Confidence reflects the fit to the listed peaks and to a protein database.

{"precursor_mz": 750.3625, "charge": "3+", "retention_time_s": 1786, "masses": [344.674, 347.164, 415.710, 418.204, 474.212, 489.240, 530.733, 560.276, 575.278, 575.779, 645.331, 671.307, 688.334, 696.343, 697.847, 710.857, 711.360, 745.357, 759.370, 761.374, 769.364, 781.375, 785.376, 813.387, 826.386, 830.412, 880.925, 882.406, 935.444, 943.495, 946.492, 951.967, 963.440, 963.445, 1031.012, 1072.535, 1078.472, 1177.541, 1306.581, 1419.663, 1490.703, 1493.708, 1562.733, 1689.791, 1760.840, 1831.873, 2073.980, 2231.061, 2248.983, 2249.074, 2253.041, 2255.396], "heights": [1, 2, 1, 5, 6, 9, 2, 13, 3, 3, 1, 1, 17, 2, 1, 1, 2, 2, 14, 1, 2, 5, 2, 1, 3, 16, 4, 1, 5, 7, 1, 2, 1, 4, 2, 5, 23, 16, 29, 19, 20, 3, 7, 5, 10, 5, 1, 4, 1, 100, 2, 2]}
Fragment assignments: 344.674 y7++, 347.164 y3, 415.710 y9++, 418.204 y4, 474.212 b4, 489.240 y5, 530.733 b10-H2O++, 560.276 y6, 671.307 y7-NH3, 688.334 y7, 759.370 y8, 769.364 b7, 781.375 b15++, 813.387 y9-NH3, 826.386 b8, 830.412 y9, 880.925 b17++, 935.444 a9, 943.495 y10, 951.967 b19++, 963.445 b9, 1031.012 y20++, 1072.535 y11, 1078.472 b10, 1177.541 b11, 1306.581 b12, 1419.663 b13, 1490.703 b14, 1689.791 b16, 1760.840 b17, 1831.873 b18, 2249.074 precursor
First choice: GMERPPTGHDVELAAQAAAGDR (99%)
Modified residues: none
Chemical formula: C92H149N31O33S
Mass error: +0.1 ppm
Bonds covered: 15 of 21
Protein: RNA polymerase sigma factor (CCNA_01721, A0A0H3C794)
Protein positions: 5-26
Precursor neutral mass: 2248.066 Da
Peptide ends: one end was not made by the enzyme
Stretches of unproven order: G1-M2, E3-R4, P5-T7, G20-R22

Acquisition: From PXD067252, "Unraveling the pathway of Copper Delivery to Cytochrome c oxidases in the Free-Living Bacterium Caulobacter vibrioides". Sampled organism(s): Caulobacter vibrioides NA1000. Sample details: strain: NA1000; material: whole cells. Digest: trypsin. Instrument used: timsTOF Pro.